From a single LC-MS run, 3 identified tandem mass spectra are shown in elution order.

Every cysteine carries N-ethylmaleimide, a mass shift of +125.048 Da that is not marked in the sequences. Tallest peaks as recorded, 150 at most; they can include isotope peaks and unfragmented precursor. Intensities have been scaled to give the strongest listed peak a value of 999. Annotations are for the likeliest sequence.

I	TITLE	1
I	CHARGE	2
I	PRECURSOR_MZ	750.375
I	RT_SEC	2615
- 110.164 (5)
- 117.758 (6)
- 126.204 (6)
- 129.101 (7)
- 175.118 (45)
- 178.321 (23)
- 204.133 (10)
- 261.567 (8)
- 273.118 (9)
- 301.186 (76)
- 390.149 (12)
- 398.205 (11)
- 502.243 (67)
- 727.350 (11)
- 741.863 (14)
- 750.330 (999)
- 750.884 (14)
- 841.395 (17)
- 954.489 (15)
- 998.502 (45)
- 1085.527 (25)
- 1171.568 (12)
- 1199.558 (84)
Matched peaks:
y2: 204.133
y3: 301.186
y9: 998.502
b4: 502.243
b6: 727.350
b7: 841.395
b8: 954.489
b9: 1085.527
b10: 1199.558
y1-H2O: 129.101
y4-NH3: 398.205
a10: 1171.568
parent-NH3++: 741.863
Proposed peptides:
1. RVMDPQNIMNPGK 99%
Share of listed intensity explained: 26%
Bonds covered: 7 of 12
Order not shown by the fragments: R1-D4, P5-Q6, G12-K13

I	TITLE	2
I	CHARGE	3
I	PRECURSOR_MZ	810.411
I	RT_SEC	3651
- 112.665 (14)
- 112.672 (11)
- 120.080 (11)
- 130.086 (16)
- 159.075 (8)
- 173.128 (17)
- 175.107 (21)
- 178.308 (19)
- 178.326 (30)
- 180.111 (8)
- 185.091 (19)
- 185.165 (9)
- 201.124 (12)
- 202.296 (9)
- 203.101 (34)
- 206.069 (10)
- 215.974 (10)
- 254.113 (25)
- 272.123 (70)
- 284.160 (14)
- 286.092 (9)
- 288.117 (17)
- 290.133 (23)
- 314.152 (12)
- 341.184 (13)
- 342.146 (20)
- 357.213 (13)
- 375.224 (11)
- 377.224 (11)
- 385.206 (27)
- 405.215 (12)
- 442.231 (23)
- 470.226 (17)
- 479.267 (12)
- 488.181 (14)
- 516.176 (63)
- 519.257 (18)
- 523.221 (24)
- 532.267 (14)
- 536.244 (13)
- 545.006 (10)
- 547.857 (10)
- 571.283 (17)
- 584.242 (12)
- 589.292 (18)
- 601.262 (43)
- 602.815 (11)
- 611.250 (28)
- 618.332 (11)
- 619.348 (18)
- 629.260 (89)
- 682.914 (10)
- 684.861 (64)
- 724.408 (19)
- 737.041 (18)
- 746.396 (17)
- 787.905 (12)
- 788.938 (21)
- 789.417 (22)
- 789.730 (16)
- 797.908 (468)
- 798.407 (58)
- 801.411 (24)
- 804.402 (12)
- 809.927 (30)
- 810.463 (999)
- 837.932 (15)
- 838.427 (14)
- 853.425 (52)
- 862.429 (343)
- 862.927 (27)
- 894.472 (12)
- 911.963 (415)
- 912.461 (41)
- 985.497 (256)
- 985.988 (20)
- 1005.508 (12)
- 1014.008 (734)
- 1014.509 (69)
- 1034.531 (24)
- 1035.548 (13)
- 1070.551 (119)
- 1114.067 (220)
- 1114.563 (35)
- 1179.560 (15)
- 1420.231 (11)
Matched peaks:
y11++: 684.861
y13++: 797.908
y14++: 862.429
y15++: 911.963
y16++: 985.497
y17++: 1014.008
y18++: 1070.551
y19++: 1114.067
b2: 203.101
b3: 290.133
y14-H2O++: 853.425
b2-H2O: 185.091
b3-H2O: 272.123
b4-H2O: 385.206
b5-H2O: 442.231
b6-H2O: 589.292
a2: 175.107
parent-H2O+++: 804.402
internal SL-CO: 173.128
internal SL: 201.124
internal SLGF: 405.215
F immonium: 120.080
y13++ 13C: 798.407
y14++ 13C: 862.927
y15++ 13C: 912.461
y17++ 13C: 1014.509
y19++ 13C: 1114.563
Proposed peptides:
1. TTSLGFVEPEMPQRPLQQQSR 90%
Share of listed intensity explained: 61%
Bonds covered: 8 of 20
Order not shown by the fragments: P9-E10, M11-R21

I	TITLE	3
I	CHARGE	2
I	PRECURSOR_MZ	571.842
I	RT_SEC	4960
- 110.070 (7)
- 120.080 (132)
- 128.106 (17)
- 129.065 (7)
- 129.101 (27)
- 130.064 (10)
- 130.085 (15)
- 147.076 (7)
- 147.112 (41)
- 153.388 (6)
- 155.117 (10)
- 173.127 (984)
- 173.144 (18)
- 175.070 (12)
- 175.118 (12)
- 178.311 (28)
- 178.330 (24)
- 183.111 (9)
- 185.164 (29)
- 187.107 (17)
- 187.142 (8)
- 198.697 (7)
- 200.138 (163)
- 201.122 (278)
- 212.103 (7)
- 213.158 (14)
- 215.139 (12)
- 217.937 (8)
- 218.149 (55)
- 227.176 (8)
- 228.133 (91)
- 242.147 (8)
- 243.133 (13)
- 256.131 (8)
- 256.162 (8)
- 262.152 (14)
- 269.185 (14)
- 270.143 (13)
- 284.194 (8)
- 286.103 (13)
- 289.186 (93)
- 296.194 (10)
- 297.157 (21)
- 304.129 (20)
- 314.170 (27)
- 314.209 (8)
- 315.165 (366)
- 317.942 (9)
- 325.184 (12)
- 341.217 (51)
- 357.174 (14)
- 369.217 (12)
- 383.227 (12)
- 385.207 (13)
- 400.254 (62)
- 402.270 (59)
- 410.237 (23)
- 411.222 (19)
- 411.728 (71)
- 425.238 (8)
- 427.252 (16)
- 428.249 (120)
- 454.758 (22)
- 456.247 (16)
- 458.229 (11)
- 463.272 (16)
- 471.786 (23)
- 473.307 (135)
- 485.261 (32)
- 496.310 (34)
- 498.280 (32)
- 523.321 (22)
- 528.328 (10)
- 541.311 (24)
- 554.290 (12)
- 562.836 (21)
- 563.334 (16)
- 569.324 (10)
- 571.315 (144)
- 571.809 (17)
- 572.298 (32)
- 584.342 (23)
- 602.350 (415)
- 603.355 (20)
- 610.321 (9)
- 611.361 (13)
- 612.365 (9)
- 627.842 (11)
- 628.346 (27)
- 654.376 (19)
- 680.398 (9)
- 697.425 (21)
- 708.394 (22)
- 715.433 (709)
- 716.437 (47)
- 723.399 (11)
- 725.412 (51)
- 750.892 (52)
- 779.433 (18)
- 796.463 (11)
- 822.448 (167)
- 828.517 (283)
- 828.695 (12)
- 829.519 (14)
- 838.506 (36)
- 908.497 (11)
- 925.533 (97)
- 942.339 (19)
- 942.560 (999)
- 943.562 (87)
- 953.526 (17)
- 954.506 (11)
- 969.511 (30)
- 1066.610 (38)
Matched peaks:
y1: 147.112
y2: 218.149
y3: 289.186
y4: 402.270
y5: 473.307
y6: 602.350
y7: 715.433
y8: 828.517
y9: 942.560
y9++: 471.786
y10++: 528.328
b2: 201.122
b3: 315.165
b4: 428.249
b9: 925.533
y1-H2O: 129.101
y1-NH3: 130.085
y2-H2O: 200.138
y6-H2O: 584.342
y7-H2O: 697.425
y9-NH3++: 463.272
b2-H2O: 183.111
b3-H2O: 297.157
b4-H2O: 410.237
b4-NH3: 411.222
b5-H2O: 523.321
b7-H2O: 723.399
a2: 173.127
a4: 400.254
parent-H2O++: 562.836
internal LE-CO: 215.139
internal LL: 227.176
internal IN: 228.133
internal LE: 243.133
internal LEA: 314.170
internal INL: 341.217
internal EALA: 385.207
internal LLEA: 427.252
parent-H2O++ 13C: 563.334
y6 13C: 603.355
y7 13C: 716.437
y8 13C: 829.519
y9 13C: 943.562
Proposed peptides:
1. SINLLEALAAK 99%
Share of listed intensity explained: 77%
Bonds covered: 10 of 10
Order not shown by the fragments: none

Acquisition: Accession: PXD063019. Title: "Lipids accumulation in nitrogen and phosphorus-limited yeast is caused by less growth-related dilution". The study covers Yarrowia lipolytica and Rhodotorula toruloides. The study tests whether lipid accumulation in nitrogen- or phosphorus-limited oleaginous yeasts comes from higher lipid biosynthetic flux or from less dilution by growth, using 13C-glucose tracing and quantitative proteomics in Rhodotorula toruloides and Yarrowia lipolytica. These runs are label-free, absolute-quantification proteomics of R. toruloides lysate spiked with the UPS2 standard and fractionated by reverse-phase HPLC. Experimental condition: strain: IFO0880; material: cells; method: label-free data-dependent acquisition, Orbitrap Fusion Lumos. Digested with trypsin. Fragment ions were generated by HCD.